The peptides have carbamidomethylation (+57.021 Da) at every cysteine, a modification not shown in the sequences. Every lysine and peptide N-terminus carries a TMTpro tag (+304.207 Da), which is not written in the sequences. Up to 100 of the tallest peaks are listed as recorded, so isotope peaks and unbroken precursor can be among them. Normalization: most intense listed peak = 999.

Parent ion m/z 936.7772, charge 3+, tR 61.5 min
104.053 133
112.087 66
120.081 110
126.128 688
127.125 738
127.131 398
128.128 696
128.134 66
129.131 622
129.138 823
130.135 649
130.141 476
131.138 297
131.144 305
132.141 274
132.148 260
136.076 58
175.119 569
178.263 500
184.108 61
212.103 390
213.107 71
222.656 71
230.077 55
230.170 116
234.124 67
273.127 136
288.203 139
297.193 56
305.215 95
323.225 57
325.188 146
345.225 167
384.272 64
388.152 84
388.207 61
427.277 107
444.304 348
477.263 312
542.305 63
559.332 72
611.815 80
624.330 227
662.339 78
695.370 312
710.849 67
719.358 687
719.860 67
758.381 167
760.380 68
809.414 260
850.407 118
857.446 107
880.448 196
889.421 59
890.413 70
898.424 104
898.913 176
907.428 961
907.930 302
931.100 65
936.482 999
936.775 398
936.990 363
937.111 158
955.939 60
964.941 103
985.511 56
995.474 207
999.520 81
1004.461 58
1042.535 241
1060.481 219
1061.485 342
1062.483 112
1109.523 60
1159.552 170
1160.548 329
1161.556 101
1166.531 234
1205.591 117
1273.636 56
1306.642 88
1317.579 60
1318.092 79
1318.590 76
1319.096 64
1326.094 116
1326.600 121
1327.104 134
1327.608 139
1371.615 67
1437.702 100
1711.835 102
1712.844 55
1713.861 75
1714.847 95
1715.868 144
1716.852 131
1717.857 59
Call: GDFANAN(deam)NFDNTYGQVSEDLRR [confident, 99%]
Share of listed intensity explained: 68%; Bonds covered: 14 of 21; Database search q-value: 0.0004; Protein: Fibrinogen alpha chain (Fga, E9PV24); Residues whose order the peaks leave open: G1-D2, F9-D10, Y13-V16, S17-E18, L20-R21
Annotation:
112.087	imm(R-NH3)
120.081	imm(F)
126.128	tag reporter
127.125	tag reporter
127.131	tag reporter
128.128	tag reporter
128.134	tag reporter
129.131	tag reporter
129.138	tag reporter
130.135	tag reporter
130.141	tag reporter
131.138	tag reporter
131.144	tag reporter
132.141	tag reporter
132.148	tag reporter
136.076	imm(Y)
175.119	y1
222.656	y3²⁺
230.077	internal-N(deam)N
305.215	intact tag
388.207	y6²⁺
427.277	y3-NH3
444.304	y3
477.263	b2
542.305	y4-NH3
559.332	y4
611.815	y10²⁺
624.330	b3
662.339	y11²⁺
695.370	b4
710.849	y12-NH3²⁺
719.358	y12²⁺
719.860	y12²⁺ isotope
758.381	y6-NH3
809.414	b5
850.407	y14²⁺
857.446	y7-NH3
880.448	b6
898.424	y15-H2O²⁺
898.913	y15-NH3²⁺
907.428	y15²⁺
907.930	y15²⁺ isotope
931.100	precursor-NH3³⁺
936.775	precursor³⁺
937.111	precursor³⁺ isotope
955.939	y16-H2O²⁺
964.941	y16²⁺
985.511	y8-NH3
995.474	b7
1042.535	y9-NH3
1109.523	b8
1166.531	y20²⁺
1205.591	y10-NH3
1306.642	y11-NH3
1371.615	b10
1437.702	y12

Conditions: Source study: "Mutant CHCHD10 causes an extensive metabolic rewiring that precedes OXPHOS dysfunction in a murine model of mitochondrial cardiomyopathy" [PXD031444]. The origin of the sample is Mus musculus. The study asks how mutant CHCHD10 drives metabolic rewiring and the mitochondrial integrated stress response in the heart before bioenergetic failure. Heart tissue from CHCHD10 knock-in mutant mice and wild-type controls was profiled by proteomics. Recorded for this sample: material: heart. The digesting enzyme was trypsin. Instrument = Orbitrap Fusion Lumos; fragmentation = HCD.